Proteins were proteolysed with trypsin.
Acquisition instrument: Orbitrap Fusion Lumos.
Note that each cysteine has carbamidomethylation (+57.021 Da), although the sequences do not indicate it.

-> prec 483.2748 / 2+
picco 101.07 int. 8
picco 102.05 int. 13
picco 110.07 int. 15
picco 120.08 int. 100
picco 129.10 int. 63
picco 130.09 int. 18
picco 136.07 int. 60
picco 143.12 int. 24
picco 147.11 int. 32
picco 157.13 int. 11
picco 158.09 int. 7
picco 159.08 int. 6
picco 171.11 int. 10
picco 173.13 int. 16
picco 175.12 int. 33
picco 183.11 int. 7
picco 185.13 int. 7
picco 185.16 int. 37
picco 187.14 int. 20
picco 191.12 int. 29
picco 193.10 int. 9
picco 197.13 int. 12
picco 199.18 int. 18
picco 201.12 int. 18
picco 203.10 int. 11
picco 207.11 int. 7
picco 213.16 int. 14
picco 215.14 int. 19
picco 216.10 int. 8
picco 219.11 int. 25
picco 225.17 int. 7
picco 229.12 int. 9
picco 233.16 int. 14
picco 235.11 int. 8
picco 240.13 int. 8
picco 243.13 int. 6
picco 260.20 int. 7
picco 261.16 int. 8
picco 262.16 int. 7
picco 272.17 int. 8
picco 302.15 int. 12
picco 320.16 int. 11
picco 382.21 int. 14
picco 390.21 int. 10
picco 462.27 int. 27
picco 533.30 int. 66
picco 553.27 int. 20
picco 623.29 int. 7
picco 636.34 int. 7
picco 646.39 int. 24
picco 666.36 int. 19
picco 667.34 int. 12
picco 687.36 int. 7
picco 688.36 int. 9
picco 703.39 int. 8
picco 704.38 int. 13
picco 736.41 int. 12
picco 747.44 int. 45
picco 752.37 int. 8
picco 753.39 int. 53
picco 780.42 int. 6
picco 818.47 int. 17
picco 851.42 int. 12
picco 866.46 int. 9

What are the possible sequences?
  FATLATVSR: confident, 99%

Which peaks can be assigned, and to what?
imm. F 120.08
y5 533.30
y7 747.44
y1 175.12
a2 191.12
y4 462.27
b2 219.11
y6 646.39
y8 818.47
b3-H2O 302.15
b3 320.16
y1-NH3 158.09

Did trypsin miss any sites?
The peptide contains none.

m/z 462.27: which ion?
m/z 462.27 = y4; the last 4 residues (TVSR), charge 1+.